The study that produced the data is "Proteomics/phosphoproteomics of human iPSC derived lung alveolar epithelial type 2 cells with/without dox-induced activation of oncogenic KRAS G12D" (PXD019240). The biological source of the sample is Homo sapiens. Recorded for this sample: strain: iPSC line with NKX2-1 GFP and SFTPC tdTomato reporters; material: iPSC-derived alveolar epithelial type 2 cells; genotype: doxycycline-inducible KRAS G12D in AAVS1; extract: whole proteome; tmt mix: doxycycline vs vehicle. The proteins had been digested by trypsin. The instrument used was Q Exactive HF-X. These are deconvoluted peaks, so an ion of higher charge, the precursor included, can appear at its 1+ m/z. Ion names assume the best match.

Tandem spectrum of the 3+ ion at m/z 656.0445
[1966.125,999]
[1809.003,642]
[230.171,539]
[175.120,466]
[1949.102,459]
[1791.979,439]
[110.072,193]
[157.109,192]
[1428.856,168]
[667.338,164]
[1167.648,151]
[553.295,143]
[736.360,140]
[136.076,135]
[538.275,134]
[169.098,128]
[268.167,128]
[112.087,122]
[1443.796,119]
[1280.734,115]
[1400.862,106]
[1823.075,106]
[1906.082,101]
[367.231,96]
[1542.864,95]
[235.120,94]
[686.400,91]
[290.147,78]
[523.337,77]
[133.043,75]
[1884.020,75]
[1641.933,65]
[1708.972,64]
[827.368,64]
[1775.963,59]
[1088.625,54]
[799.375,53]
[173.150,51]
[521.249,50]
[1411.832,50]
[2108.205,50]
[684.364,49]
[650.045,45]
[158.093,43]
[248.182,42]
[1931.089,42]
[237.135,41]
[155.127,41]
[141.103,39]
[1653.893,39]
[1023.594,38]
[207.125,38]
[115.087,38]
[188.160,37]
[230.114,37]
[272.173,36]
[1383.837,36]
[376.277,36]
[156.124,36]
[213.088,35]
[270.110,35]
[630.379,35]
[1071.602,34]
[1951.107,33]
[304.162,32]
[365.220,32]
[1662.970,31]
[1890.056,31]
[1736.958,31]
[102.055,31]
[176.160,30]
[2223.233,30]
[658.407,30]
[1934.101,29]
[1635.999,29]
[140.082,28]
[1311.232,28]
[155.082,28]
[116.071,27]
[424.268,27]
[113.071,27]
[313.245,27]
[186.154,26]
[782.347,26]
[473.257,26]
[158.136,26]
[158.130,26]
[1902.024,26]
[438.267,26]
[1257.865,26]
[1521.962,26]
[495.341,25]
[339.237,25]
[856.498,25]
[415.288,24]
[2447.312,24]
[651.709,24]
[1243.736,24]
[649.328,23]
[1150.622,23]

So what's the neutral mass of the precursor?
It comes to 1965.112 Da, via (m/z − 1.00728) × 3.

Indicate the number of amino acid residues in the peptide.
16 residues in total.

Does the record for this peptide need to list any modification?
Yes, a TMT 6/10/11-plex tag on K12.

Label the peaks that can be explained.
175.120 [y1] | 304.162 [y2] | 538.275 [y4] | 1023.594 [y7] | 1167.648 [y9] | 1280.734 [y10] | 1443.796 [y11] | 1542.864 [y12] | 1641.933 [y13] | 424.268 [b4] | 523.337 [b5] | 686.400 [b6] | 1071.602 [b11] | 1428.856 [b12] | 1662.970 [b14] | 157.109 [y1-H2O] | 158.093 [y1-NH3] | 521.249 [y4-NH3] | 1150.622 [y9-NH3] | 237.135 [b2-NH3] | 1411.832 [b12-NH3] | 495.341 [a5] | 658.407 [a6] | 1400.862 [a12] | 650.045 [prec-H2O^3] | 1966.125 [prec] | 268.167 [int PAV] | 102.055 [imm. E] | 110.072 [imm. H] | 112.087 [imm. R-NH3] | 136.076 [imm. Y] | 230.171 [cleaved tag]

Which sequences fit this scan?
{"RPAVVYIGSAGK[+229.1629]PHER": "confident, 99%"}

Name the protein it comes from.
Probable ATP-dependent RNA helicase DDX23 (DDX23, Q9BUQ8), residues 623 to 638.